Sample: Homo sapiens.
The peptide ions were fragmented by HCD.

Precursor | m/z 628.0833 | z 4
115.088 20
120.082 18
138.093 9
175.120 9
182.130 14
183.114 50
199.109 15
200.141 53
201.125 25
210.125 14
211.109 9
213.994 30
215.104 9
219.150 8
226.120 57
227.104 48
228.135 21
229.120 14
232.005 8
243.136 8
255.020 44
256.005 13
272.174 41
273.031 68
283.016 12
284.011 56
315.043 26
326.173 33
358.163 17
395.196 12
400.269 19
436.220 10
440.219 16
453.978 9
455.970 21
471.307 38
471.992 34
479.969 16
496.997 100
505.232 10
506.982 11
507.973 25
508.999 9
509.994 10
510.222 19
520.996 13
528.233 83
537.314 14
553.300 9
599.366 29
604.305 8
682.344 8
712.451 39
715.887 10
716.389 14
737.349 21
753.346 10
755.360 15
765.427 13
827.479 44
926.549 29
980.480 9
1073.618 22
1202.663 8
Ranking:
  QVPEVSDPQVDLEFVDLQAKPR [high, 99%]
Precursor mass error: +7.2 ppm
Matched intensity: 45%
Bonds covered: 15 of 21
Source protein: Putative uncharacterized protein ZNF436-AS1 (ZNF436-AS1, Q8NC38)
Peak annotations:
internal PEVSD	528.233
a2	200.141
y7	827.479
y2	272.174
y6	712.451
y4	471.307
internal VPE	326.173
y8	926.549
y5	599.366
y9	1073.618
b2	228.135
b7-H2O	737.349
y3	400.269
Imm-F	120.082
internal DLE	358.163
internal DPQV	440.219
b7	755.360
b2-H2O	210.125
y12 2+ isotope	716.389
y9 2+	537.314
y13 2+	765.427
y12 2+	715.887
internal DLEF	505.232
b4-H2O	436.220
y1	175.120
b5	553.300
b9	980.480
b2-NH3	211.109
internal PQVDLE	682.344
y10	1202.663